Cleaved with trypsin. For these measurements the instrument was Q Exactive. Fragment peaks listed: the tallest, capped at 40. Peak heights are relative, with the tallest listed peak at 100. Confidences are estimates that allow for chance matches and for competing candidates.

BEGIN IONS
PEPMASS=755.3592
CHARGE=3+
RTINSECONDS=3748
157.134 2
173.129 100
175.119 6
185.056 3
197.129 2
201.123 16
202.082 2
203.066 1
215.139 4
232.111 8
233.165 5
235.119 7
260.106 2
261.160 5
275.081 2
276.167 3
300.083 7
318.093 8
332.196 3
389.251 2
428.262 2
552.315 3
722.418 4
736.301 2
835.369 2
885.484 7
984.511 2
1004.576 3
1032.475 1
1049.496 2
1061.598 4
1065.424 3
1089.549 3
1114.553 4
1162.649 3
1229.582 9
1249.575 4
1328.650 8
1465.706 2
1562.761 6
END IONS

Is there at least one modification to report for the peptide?
Nope.

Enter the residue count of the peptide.
It has 21 residues.

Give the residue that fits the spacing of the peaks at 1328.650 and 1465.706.
The distance between the peaks is 137.056, which fits the residue mass of histidine (H), 137.059.

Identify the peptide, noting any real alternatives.
SIGGGTDNPHVDNDYGIYITR
Posterior probability: 0.99

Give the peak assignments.
175.12,y1
276.17,y2
389.25,y3
552.32,y4
722.42,y6
885.48,y7
1114.55,y9
1229.58,y10
1328.65,y11
1465.71,y12
1562.76,y13
1032.48,y19++
201.12,b2
173.13,a2
197.13,internal-IT-H2O
215.14,internal-IT
235.12,internal-PH

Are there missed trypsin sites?
None present.